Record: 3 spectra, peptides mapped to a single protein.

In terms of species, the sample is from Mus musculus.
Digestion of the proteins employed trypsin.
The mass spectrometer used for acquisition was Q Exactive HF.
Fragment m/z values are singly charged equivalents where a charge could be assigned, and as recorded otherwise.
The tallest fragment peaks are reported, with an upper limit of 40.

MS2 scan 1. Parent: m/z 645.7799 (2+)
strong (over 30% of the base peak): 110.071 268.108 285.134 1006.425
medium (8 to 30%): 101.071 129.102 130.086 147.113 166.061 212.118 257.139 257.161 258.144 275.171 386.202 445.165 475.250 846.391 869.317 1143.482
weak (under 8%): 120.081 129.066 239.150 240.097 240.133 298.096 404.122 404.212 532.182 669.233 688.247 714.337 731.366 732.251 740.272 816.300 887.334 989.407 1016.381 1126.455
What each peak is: 147.113 = y1+ +K; 275.171 = y2+ +Q; 404.212 = y3+ +E; 475.250 = y4+ +A; 731.366 = y6+ +QQ; 846.391 = y7+ +D; 1006.425 = y8+ +C[+57.0215]; 1143.482 = y9+ +H; 285.134 = b2+ +FH; 445.165 = b3+ +C[+57.0215]; 688.247 = b5+ +DQ; 816.300 = b6+ +Q; 887.334 = b7+ +A; 1016.381 = b8+ +E; 129.102 = y1-H2O+; 130.086 = y1-NH3+; 257.161 = y2-H2O+; 258.144 = y2-NH3+; 386.202 = y3-H2O+; 714.337 = y6-NH3+; 989.407 = y8-NH3+; 257.139 = a2+; 298.096 = int. HC[+57.0215]; 404.122 = int. C[+57.0215]DQ; 532.182 = int. C[+57.0215]DQQ; 101.071 = Imm-Q; 110.071 = Imm-H; 120.081 = Imm-F
Best hit: FHC[+57.0215]DQQAEQK
Confidence: confident

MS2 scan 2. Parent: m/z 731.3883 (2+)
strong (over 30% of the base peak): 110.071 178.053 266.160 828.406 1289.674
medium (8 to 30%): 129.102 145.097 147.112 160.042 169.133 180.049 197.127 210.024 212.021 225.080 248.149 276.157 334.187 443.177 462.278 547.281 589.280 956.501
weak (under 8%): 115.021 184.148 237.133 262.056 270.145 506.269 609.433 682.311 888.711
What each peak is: 147.112 = y1+ +K; 276.157 = y2+ +E; 589.280 = y5+ +PSE; 828.406 = y8+ +PAA; 956.501 = y9+ +K; 547.281 = y10++ +H; 1289.674 = y12+ +PV; 270.145 = b3+ +TAP; 506.269 = b5+ +VH; 129.102 = y1-H2O+; 145.097 = a2+; 169.133 = int. PV-CO; 197.127 = int. PV; 237.133 = int. VH; 266.160 = int. HK; 334.187 = int. PVH; 443.177 = int. PSEE; 462.278 = int. PVHK; 110.071 = Imm-H
Best hit: TAPVHKPAAPSEEK
Confidence: confident

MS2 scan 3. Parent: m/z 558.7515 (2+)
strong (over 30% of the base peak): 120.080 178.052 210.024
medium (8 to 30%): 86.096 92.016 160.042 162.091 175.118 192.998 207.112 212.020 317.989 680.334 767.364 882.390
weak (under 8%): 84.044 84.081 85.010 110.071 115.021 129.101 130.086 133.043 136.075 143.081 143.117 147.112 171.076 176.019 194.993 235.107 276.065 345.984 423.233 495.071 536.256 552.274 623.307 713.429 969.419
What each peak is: 175.118 = y1+ +R; 423.233 = y3+ +TF; 552.274 = y4+ +E; 623.307 = y5+ +A; 680.334 = y6+ +G; 767.364 = y7+ +S; 882.390 = y8+ +D; 969.419 = y9+ +S; 235.107 = b2+ +FS; 207.112 = a2+; 84.044 = Imm-E-H2O; 120.080 = Imm-F
Best hit: FSDSGAETFR
Confidence: confident

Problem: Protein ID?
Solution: Capping protein-inhibiting regulator of actin dynamics (Cracd, Q5PR69).

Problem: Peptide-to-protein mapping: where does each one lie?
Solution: FSDSGAETFR (799-808), FHCDQQAEQK (919-928), TAPVHKPAAPSEEK (1199-1212).

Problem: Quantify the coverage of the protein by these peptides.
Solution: Coverage = 34/1291 residues = 3%.